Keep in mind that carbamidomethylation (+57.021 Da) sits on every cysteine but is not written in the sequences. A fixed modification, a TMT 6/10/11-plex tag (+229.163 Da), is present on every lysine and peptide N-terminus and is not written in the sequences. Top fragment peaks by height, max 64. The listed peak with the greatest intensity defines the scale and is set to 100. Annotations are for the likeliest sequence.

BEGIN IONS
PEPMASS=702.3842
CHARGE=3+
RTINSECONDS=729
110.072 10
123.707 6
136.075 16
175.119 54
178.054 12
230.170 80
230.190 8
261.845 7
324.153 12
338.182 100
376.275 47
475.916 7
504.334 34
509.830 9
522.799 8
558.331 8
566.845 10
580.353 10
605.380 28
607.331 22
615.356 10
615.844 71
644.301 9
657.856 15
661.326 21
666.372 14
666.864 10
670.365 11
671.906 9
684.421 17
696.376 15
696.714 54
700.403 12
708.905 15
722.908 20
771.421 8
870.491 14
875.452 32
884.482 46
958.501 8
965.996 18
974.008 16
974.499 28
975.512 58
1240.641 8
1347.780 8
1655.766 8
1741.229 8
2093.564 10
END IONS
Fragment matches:
| m/z | ion |
|---|---|
| 175.119 | y1 |
| 338.182 | y2 |
| 661.326 | y5 |
| 875.452 | y7 |
| 558.331 | b6^2 |
| 615.844 | b7^2 |
| 666.372 | b8^2 |
| 722.908 | b9^2 |
| 884.482 | b12^2 |
| 644.301 | y5-17 |
| 607.331 | b7-17^2 |
| 657.856 | b8-17^2 |
| 696.376 | precursor-18^3 |
| 696.714 | precursor-17^3 |
| 324.153 | int. PPE |
| 136.075 | imm(Y) |
| 230.170 | intact tag |
Assignment: KAGERDDTIPPEYR
Conf.: very likely, 90%
Mass error: -0.5 ppm; Bonds covered: 6 of 13

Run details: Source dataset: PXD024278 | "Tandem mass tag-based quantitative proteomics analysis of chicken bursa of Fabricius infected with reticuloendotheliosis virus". Species of origin: Gallus gallus. Bursa ground in liquid nitrogen, TCA/acetone precipitation, SDS lysis, trypsin digestion, TMT labelling and pooling, high-pH reversed-phase fractionation into 6 fractions; nanoLC (EASY-nLC 1000) Q Exactive Plus DDA. Cleaved with trypsin. Data were collected with HCD fragmentation on Q Exactive Plus.